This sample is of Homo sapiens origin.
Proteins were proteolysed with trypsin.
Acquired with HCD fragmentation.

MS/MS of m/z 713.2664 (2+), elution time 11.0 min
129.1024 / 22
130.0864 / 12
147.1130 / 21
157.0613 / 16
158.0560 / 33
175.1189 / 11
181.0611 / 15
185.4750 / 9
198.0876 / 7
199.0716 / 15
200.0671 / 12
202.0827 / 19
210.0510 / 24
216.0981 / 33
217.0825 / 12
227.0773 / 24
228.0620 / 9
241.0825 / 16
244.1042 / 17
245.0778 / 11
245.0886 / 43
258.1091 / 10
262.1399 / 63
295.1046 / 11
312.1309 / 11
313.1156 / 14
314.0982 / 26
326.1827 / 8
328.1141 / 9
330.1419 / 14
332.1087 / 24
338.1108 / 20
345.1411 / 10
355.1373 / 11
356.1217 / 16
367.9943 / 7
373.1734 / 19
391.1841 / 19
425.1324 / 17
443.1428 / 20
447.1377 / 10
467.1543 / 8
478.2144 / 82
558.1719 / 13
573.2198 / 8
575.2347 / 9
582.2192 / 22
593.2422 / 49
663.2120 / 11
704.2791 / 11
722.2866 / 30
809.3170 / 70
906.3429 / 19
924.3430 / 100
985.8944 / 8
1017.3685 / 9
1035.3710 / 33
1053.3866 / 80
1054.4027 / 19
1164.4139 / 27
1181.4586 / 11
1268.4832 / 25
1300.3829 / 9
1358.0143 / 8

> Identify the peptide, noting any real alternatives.
[Carbamyl]-NSQEDSEDSEDK
Estimated confidence: 99%

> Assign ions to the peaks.
y1 = 147.11, y2 = 262.14, y3 = 391.18, y4 = 478.21, y5 = 593.24, y6 = 722.29, y7 = 809.32, y8 = 924.34, y9 = 1053.39, y11 = 1268.48, b1 = 158.06, b2 = 245.09, y1-H2O = 129.10, y1-NH3 = 130.09, y3-H2O = 373.17, y5-H2O = 575.23, y6-H2O = 704.28, y9-H2O = 1035.37, y10-H2O++ = 582.22, b2-H2O = 227.08, b2-NH3 = 228.06, b3-H2O = 355.14, b3-NH3 = 356.12, internal-SQ-H2O = 198.09, internal-SE-H2O = 199.07, internal-SQ = 216.10, internal-SE = 217.08, internal-ED = 245.08, internal-QE = 258.11, internal-EDS-H2O = 314.10, internal-EDS = 332.11, internal-SQE = 345.14, internal-DSED = 447.14

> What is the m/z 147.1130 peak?
m/z 147.1130 represents y1, namely the last residue (K), charge 1+.